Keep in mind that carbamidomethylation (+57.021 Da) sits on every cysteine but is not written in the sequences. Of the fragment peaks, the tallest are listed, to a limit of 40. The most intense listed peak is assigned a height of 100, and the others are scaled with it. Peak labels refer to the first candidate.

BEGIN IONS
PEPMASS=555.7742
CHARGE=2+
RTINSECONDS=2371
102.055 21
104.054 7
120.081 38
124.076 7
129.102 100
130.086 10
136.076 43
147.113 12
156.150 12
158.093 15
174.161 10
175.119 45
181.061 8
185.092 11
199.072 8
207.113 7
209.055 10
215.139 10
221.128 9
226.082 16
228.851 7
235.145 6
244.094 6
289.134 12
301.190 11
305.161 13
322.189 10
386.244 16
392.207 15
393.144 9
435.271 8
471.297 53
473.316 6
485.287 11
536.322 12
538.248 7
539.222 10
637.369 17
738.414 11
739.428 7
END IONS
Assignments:
m/z 175.12: y1
m/z 322.19: y2
m/z 435.27: y3
m/z 536.32: y4
m/z 637.37: y5
m/z 738.41: y6
m/z 244.09: b2
m/z 158.09: y1-NH3
m/z 305.16: y2-NH3
m/z 226.08: b2-H2O
m/z 102.06: a1
m/z 120.08: Imm-F
Peptide candidates: {"ENETTTLFR": "99%"}
PTMs: none | Intensity explained: 33% | Order not fixed by the main ion series: E1-N2

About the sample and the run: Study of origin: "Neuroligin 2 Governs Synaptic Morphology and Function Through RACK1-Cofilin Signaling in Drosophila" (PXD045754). Sample species: Drosophila melanogaster. Recorded for this sample: extract: affinity pull-down. Peptides were produced with trypsin as the protease. Instrument: Q Exactive, HCD.